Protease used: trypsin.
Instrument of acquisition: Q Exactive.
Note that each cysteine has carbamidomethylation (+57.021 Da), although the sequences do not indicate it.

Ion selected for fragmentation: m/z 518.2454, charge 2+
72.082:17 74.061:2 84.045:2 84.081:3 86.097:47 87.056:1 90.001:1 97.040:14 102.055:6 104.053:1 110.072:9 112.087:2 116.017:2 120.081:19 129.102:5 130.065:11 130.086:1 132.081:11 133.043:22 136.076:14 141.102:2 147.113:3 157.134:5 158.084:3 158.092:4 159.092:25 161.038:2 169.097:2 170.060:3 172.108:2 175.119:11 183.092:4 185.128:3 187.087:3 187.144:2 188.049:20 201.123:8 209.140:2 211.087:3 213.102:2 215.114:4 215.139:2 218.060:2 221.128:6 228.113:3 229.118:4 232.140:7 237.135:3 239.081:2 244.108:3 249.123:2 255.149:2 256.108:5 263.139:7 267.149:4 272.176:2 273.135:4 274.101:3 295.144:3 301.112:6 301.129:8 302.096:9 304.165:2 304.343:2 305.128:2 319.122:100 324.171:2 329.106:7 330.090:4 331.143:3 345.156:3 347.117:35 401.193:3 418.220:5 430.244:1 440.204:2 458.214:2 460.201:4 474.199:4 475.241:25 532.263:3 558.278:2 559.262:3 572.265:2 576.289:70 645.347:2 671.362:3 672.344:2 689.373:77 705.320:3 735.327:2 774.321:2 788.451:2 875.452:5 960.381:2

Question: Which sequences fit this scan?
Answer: {"CWITGWGR": "99%"}

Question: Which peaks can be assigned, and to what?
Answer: 74.061 is immonium T; 86.097 is immonium L/I; 112.087 is immonium R-NH3; 133.043 is a1+; 158.092 is y1-NH3+; 159.092 is immonium W; 175.119 is y1+; 187.144 is internal IT-CO; 215.114 is y2-NH3+; 215.139 is internal IT; 232.140 is y2+; 244.108 is internal GW; 301.129 is internal GWG; 319.122 is a2+; 329.106 is b2-H2O+; 345.156 is internal TGW; 347.117 is b2+; 401.193 is y3-NH3+; 418.220 is y3+; 458.214 is y4-NH3+; 460.201 is b3+; 475.241 is y4+; 558.278 is y5-H2O+; 559.262 is y5-NH3+; 576.289 is y5+; 671.362 is y6-H2O+; 672.344 is y6-NH3+; 689.373 is y6+; 875.452 is y7+

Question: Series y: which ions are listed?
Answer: y1, y2, y3, y4, y5, y6 and y7.

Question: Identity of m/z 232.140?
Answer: m/z 232.140 is due to y2+, that is, the last 2 residues (GR), charge 1+.

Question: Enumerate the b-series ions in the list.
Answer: b2 and b3.